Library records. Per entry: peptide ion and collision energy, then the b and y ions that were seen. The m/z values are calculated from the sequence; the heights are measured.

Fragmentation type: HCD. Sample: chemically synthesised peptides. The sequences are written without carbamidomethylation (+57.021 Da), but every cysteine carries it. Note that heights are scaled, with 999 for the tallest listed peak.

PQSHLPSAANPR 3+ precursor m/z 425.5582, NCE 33
175.119(272) <y1>
225.608(115) <b4²⁺>
226.119(178) <b2>
272.172(283) <y2>
282.150(66) <b5²⁺>
313.151(150) <b3>
356.690(800) <y7²⁺>
374.193(43) <b7²⁺>
386.215(183) <y3>
445.230(31) <b9²⁺>
450.210(697) <b4>
457.252(262) <y4>
528.289(479) <y5>
563.294(285) <b5>
615.321(978) <y6>
712.374(999) <y7>
825.458(39) <y8>

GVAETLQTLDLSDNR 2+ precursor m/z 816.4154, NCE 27
157.097(190) <b2>
175.119(58) <y1>
228.134(216) <b3>
289.162(271) <y2>
357.177(142) <b4>
404.189(91) <y3>
458.225(165) <b5>
491.221(367) <y4>
531.265(21) <y9²⁺>
571.309(167) <b6>
604.305(316) <y5>
699.367(81) <b7>
719.332(584) <y6>
738.370(149) <y13²⁺>
800.415(72) <b8>
832.416(495) <y7>
913.499(23) <b9>
933.464(999) <y8>
1061.522(959) <y9>
1174.606(495) <y10>
1275.654(533) <y11>
1404.697(122) <y12>
1475.734(83) <y13>

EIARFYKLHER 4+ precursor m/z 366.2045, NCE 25
175.119(82) <y1>
221.114(66) <y3²⁺>
277.656(62) <y4²⁺>
282.492(9) <y6³⁺>
304.162(83) <y2>
341.703(90) <y5²⁺>
383.549(523) <y8³⁺>
407.228(999) <y9³⁺>
423.235(78) <y6²⁺>
429.900(11) <b10³⁺>
441.220(175) <y3>
444.923(104) <y10³⁺>
496.769(96) <y7²⁺>
554.305(122) <y4>
610.338(10) <y9²⁺>
682.399(30) <y5>

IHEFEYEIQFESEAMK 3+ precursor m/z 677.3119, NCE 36
147.113(667) <y1>
251.150(721) <b2>
278.153(337) <y2>
349.190(484) <y3>
380.193(574) <b3>
478.233(119) <y4>
527.261(97) <b4>
565.265(607) <y5>
656.304(739) <b5>
694.308(467) <y6>
819.367(547) <b6>
841.373(842) <b13²⁺>
841.376(842) <y7>
948.410(999) <b7>
969.435(392) <y8>